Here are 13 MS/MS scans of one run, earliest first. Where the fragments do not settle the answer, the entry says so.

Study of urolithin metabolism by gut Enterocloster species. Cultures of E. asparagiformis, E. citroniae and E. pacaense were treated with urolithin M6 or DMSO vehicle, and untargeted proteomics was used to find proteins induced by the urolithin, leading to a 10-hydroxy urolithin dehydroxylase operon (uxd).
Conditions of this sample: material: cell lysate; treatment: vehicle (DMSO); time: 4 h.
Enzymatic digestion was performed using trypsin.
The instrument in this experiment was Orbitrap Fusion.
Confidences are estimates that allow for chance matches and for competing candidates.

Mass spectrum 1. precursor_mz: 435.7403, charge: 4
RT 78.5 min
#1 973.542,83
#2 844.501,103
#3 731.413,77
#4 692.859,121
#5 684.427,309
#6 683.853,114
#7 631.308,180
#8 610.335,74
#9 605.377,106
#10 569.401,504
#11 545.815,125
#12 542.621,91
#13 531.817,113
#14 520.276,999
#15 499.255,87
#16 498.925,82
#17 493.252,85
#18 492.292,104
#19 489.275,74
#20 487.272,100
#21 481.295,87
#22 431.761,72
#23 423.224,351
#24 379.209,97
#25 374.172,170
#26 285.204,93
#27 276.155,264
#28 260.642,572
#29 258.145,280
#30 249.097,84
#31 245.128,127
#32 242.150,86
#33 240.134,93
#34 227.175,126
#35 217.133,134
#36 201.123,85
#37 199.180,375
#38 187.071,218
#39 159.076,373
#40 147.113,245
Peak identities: 147.113 (y1), 199.180 (a2), 217.133 (int. PF-CO), 227.175 (b2), 242.150 (int. LQ), 245.128 (int. PF), 258.145 (y2-H2O), 260.642 (y4^2), 276.155 (y2), 374.172 (int. EPF), 379.209 (int. LQH), 423.224 (y3), 431.761 (b7^2), 481.295 (b8^2), 492.292 (b4), 520.276 (y4), 542.621 (y13^3), 545.815 (b9^2), 605.377 (b5), 610.335 (b10^2), 631.308 (y5-H2O), 683.853 (y11-H2O^2), 692.859 (y11^2), 844.501 (b7-H2O)
Best match: LLQHLKEVEEPFEK via the M+1 peak
Assignment confidence: very high, 99%
Mods: none

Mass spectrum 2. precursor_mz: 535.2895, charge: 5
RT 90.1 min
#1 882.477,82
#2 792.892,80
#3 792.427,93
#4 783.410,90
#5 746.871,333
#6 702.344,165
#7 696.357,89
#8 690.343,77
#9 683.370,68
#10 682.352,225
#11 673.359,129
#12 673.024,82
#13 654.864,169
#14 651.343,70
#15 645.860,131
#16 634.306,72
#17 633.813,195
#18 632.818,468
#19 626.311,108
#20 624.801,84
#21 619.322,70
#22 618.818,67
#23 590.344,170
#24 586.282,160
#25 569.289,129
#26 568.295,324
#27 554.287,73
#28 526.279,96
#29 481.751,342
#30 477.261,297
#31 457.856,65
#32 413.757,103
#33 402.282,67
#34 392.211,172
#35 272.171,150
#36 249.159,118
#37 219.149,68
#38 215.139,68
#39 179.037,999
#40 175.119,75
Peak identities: 215.139 (int. TL), 392.211 (y6^2), 402.282 (y3), 477.261 (y8^2), 568.295 (b10^2), 590.344 (y10^2), 632.818 (b11^2), 645.860 (y11-H2O^2), 654.864 (y11^2), 682.352 (b12^2), 746.871 (b13^2), 783.410 (y6)
Best match: VERGTLHLNDEVEIIGIHEDVRK via the M+1 peak
Assignment confidence: high, 90%
Mods: none

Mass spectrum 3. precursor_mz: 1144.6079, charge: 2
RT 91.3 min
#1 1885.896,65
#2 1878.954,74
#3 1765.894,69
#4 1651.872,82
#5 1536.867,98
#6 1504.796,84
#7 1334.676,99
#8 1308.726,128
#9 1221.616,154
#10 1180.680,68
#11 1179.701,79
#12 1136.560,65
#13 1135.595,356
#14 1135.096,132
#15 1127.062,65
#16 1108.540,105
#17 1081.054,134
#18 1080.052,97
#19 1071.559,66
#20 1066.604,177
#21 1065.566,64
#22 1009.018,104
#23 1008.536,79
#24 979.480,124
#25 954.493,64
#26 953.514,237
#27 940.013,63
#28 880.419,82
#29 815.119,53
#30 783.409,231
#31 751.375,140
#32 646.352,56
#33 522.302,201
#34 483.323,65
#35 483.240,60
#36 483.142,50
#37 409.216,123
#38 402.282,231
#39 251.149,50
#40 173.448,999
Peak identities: 251.149 (int. LH), 402.282 (y3), 409.216 (b4), 522.302 (b5), 646.352 (y5), 751.375 (b7), 783.409 (y6), 880.419 (b8), 940.013 (y16^2), 953.514 (y8), 979.480 (b9), 1008.536 (y17^2), 1066.604 (y9), 1108.540 (b10), 1135.096 (prec-H2O^2), 1135.595 (prec-NH3^2), 1179.701 (y10), 1221.616 (b11), 1308.726 (y11), 1334.676 (b12), 1504.796 (b14), 1536.867 (y13), 1651.872 (y14), 1765.894 (y15), 1885.896 (b17)
Best match: GTLHLNDEVEIIGIHEDVRK via the M+1 peak
Assignment confidence: very high, 99%
Mods: none

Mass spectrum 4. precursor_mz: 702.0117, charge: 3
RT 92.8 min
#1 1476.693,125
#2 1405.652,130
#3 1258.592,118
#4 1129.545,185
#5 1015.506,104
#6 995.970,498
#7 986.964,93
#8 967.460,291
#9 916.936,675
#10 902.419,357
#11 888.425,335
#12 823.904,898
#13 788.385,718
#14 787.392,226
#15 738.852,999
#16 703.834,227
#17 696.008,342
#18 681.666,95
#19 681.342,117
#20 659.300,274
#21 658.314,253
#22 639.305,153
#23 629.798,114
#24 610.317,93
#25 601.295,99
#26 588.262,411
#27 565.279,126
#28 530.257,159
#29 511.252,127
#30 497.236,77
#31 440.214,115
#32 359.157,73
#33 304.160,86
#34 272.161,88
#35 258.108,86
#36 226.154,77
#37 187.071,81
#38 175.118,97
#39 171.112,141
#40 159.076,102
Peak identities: 159.076 (int. GT), 171.112 (b2), 175.118 (y1), 187.071 (int. GE), 258.108 (int. GEA), 272.161 (b3), 304.160 (y2), 359.157 (int. TGEA), 440.214 (b5-H2O), 511.252 (b6-H2O), 530.257 (y4), 565.279 (y9^2), 601.295 (y5), 610.317 (b7-H2O), 629.798 (y10^2), 696.008 (prec-H2O^3), 738.852 (y12^2), 787.392 (y6), 788.385 (y13^2), 823.904 (y14^2), 888.425 (y15^2), 902.419 (y7), 916.936 (y16^2), 967.460 (y17^2), 986.964 (y18-H2O^2), 995.970 (y18^2), 1015.506 (y8), 1129.545 (y9), 1258.592 (y10), 1405.652 (y11), 1476.693 (y12)
Best match: LGTGEAVAFENIDK(cm)APEER
Assignment confidence: low, 60%
Lower-ranked matches: something unlisted (low, 40%)

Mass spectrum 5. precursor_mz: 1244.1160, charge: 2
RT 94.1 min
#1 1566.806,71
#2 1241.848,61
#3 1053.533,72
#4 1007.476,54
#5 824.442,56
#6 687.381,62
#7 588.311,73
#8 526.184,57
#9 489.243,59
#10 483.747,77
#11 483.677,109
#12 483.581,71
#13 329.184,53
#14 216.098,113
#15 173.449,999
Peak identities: 216.098 (b2), 329.184 (b3), 489.243 (y4), 588.311 (y5), 687.381 (y6), 824.442 (y7)
Best match: SQIFSTAADNQTAVDIHVVQGER via the M+1 peak
Assignment confidence: high, 85%
Lower-ranked matches: something unlisted (very low, 15%)
Mods: none

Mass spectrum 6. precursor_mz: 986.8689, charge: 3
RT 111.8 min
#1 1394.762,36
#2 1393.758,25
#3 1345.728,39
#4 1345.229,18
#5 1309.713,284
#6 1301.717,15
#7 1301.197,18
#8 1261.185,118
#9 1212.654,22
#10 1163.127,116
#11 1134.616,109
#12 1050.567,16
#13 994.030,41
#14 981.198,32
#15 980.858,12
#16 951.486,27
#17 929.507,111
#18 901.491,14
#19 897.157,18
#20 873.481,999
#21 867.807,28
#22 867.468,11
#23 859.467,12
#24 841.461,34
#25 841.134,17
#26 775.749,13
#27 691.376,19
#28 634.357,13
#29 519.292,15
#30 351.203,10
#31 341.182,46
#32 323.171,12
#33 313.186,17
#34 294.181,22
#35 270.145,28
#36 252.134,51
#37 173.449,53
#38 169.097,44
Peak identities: 169.097 (int. PA), 252.134 (b3-H2O), 270.145 (b3), 294.181 (int. PPV), 313.186 (a4), 323.171 (b4-H2O), 341.182 (b4), 351.203 (int. PPVG), 519.292 (int. PAPPVG), 634.357 (b7), 691.376 (b8), 841.461 (b10-H2O), 859.467 (b10), 897.157 (y25^3), 901.491 (y15^2), 929.507 (y26^3), 980.858 (prec-H2O^3), 981.198 (prec-NH3^3), 994.030 (y17^2), 1050.567 (y18^2), 1134.616 (y20^2), 1163.127 (y21^2), 1212.654 (y22^2), 1261.185 (y23^2), 1301.197 (y24-NH3^2), 1309.713 (y24^2), 1345.229 (y25^2), 1345.728 (y25^2 isotope), 1393.758 (y26^2)
Best match: ATPAPPVGPALGQHGVNIVQFTK(me3)EFNAR
Assignment confidence: very low, 30%
Lower-ranked matches: something unlisted (moderate, 70%)

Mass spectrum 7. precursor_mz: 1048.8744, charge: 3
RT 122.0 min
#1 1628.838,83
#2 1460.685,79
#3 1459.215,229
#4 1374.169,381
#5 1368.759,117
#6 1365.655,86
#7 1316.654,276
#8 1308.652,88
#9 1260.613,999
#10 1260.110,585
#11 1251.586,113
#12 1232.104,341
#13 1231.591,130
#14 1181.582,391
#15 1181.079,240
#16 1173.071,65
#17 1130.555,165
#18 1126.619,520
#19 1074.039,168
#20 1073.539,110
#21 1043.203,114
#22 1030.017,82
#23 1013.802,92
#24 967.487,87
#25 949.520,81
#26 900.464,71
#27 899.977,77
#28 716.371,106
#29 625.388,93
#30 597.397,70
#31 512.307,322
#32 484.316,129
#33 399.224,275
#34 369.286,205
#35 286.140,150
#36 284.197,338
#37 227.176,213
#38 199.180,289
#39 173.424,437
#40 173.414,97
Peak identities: 199.180 (a2), 227.176 (b2), 284.197 (b3), 286.140 (int. GID), 399.224 (int. IGID), 484.316 (a5), 512.307 (b5), 597.397 (a6), 625.388 (b6), 716.371 (y7), 899.977 (y18^2), 1030.017 (y20^2), 1073.539 (y21^2), 1074.039 (y21^2 isotope), 1126.619 (y11), 1130.555 (y22^2), 1181.079 (y23^2), 1181.582 (y23^2 isotope), 1260.110 (y25^2), 1260.613 (y25^2 isotope), 1316.654 (y26^2), 1365.655 (y27-NH3^2), 1368.759 (y14), 1374.169 (y27^2), 1459.215 (y29^2), 1628.838 (y16)
Best match: IIGIDLGTTNSC[+58.0055]VAVMEGGKPTVIANAEGVR via the M+1 peak
Assignment confidence: high, 90%

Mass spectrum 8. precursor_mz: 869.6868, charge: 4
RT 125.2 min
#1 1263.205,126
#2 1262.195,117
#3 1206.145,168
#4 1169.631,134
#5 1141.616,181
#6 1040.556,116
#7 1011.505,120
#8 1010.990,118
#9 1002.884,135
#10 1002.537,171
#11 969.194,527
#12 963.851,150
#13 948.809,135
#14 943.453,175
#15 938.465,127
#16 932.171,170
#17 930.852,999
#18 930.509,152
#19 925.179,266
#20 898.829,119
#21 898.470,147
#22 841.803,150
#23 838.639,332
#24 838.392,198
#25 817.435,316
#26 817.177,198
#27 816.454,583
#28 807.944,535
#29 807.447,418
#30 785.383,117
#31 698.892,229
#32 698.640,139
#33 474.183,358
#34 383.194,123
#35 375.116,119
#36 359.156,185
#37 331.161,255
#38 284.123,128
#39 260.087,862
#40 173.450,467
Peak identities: 785.383 (y9), 898.470 (y10), 948.809 (b28^3), 1010.990 (b20^2)
Best match: LGFADKMTHISTGGGASLEFLEGKELPGVAAADNA via the M+1 peak
Assignment confidence: low, 60%
Lower-ranked matches: something unlisted (low, 40%)

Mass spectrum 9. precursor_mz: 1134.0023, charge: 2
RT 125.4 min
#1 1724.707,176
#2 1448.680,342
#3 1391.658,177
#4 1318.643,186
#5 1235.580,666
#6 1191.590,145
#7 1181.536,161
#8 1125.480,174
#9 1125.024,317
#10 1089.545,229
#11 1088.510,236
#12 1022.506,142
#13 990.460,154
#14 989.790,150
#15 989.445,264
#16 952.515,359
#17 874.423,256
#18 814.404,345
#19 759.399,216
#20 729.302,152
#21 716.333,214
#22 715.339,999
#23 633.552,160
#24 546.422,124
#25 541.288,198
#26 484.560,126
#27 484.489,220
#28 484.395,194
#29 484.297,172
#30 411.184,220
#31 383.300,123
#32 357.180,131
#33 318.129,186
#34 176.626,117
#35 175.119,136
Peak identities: 175.119 (y1), 411.184 (b4-H2O), 541.288 (y5), 716.333 (y14-NH3^2), 759.399 (y7), 874.423 (y8), 989.445 (y9), 1088.510 (y10), 1235.580 (y11), 1391.658 (y13), 1448.680 (y14), 1724.707 (y16)
Best match: ELADLC[+58.0055]DGGVFVDDAFGTAHR via the M+1 peak
Assignment confidence: high, 90%
Source protein: Phosphoglycerate kinase (pgk, C0CYP0)
Location: 143-163
Taxon: [Clostridium] asparagiforme

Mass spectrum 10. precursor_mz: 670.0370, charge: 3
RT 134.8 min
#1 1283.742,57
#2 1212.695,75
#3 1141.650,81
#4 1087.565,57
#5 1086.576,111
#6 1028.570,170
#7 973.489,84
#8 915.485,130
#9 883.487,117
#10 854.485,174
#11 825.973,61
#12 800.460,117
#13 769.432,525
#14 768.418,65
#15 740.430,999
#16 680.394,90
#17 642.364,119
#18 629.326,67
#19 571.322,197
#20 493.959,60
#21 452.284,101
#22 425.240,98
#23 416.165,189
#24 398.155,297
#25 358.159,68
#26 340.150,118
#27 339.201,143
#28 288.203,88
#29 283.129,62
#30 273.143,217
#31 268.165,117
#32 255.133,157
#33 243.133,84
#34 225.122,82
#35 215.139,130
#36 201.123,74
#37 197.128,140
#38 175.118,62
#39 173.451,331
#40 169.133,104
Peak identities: none
Best match: no confident match

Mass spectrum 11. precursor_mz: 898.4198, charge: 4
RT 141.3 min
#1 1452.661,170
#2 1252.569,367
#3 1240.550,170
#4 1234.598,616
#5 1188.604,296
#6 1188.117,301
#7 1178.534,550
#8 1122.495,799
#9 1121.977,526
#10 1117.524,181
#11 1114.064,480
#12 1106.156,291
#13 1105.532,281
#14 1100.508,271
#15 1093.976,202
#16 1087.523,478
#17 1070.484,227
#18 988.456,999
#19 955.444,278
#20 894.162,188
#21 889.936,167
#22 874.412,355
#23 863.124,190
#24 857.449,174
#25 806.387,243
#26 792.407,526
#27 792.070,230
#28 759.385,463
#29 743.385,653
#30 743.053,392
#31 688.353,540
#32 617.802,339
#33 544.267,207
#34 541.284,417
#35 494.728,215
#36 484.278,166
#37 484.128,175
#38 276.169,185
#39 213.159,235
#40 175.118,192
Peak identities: 175.118 (y1), 276.169 (b2), 494.728 (y9^2), 541.284 (y5), 544.267 (y10^2), 617.802 (y11^2), 688.353 (y6), 759.385 (y7), 874.412 (y8), 955.444 (b18^2), 988.456 (y9), 1070.484 (y10-NH3), 1087.523 (y10), 1121.977 (b21^2), 1178.534 (b22^2), 1234.598 (y11), 1240.550 (b12)
Best match: FKDGDAATEAYAKELADLC[+58.0055]DGIFVNDAFGTAHR via the M+1 peak
Assignment confidence: high, 90%

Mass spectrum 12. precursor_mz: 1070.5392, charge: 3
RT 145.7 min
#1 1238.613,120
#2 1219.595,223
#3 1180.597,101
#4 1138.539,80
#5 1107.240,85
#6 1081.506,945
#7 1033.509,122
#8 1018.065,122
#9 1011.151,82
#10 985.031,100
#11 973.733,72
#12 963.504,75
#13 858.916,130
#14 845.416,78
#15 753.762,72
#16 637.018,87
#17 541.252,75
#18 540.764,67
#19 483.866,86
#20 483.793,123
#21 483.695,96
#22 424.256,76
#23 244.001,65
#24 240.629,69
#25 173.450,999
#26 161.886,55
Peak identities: 541.252 (y9^2), 858.916 (b16^2), 1033.509 (b9), 1081.506 (y9), 1180.597 (y10), 1219.595 (b11)
Best match: LK(cm)ADAEAYLGEPVTEAVITVPAYFNDAQR
Assignment confidence: very low, 35%
Lower-ranked matches: something unlisted (moderate, 65%)

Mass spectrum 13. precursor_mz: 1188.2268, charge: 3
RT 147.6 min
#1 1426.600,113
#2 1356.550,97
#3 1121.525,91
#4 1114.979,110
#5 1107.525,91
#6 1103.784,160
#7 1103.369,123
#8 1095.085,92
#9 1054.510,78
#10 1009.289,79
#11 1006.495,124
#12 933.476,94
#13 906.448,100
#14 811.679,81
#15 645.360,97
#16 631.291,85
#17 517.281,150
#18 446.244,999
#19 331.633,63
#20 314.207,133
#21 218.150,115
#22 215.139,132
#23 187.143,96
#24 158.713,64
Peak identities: 187.143 (a2), 215.139 (b2), 218.150 (y2), 314.207 (b3), 446.244 (y4), 517.281 (y5), 645.360 (b6-H2O), 906.448 (b8), 1107.525 (y10), 1426.600 (y13)
Best match: TIVYSVNENTLTAEDTIISAASC[+58.0055]TTNC[+58.0055]LAPMAK via the M+1 peak
Assignment confidence: high, 90%
Source protein: Glyceraldehyde 3-phosphate dehydrogenase domain protein (CLOSTASPAR_02116, C0CYN9)
Location: 54-86
Taxon: [Clostridium] asparagiforme